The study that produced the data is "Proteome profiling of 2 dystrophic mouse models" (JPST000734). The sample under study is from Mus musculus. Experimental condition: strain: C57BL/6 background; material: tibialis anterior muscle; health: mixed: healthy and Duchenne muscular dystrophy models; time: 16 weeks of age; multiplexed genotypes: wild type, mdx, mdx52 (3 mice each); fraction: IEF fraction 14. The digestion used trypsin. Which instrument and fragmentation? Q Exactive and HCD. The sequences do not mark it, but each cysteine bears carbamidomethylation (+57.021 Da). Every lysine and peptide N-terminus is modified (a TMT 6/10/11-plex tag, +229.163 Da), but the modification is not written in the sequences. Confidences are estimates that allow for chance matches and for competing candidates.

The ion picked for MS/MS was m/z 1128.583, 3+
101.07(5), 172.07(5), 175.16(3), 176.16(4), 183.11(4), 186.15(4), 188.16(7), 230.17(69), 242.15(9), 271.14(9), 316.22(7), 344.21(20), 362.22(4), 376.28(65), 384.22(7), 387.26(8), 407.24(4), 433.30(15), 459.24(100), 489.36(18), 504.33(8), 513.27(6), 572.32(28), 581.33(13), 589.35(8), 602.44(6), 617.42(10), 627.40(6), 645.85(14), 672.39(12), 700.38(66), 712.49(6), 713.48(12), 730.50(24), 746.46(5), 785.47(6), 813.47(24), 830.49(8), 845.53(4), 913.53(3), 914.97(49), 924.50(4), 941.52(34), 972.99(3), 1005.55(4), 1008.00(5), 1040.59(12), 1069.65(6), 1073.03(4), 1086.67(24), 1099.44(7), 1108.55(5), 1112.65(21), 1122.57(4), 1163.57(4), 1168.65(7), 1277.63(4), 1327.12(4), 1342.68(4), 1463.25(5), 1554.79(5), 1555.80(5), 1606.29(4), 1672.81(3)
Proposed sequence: unknown